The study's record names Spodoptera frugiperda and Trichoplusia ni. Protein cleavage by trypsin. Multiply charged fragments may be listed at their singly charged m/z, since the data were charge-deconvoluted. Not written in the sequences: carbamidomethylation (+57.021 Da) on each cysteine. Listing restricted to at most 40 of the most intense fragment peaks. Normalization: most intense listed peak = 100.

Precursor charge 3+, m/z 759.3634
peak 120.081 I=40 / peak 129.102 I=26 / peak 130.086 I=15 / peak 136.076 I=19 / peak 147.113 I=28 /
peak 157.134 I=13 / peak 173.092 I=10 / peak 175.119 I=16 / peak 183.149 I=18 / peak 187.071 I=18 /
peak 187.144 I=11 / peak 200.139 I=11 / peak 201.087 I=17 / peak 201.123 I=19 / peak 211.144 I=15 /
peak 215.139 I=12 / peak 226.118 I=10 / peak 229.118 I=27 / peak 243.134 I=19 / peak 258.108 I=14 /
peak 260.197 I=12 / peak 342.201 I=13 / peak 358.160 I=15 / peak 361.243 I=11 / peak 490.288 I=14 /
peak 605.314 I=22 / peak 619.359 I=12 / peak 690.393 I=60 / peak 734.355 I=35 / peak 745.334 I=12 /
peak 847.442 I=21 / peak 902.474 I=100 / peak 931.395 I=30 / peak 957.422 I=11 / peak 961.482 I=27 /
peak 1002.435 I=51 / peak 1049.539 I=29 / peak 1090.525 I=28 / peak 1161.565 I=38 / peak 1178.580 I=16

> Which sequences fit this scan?
DKDGDTLGEAIAENLEDETIK
Reliability: 99%

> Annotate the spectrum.
129.102 y(1)-H2O+, 130.086 y(1)-NH3+, 147.113 y(1)+, 226.118 b(2)-H2O+, 258.108 GEA internal, 260.197 y(2)+, 358.160 LED internal, 361.243 y(3)+, 490.288 y(4)+, 605.314 y(5)+, 734.355 y(6)+, 745.334 b(7)+, 847.442 y(7)+, 931.395 b(9)+, 961.482 y(8)+, 1002.435 b(10)+, 1090.525 y(9)+, 1161.565 y(10)+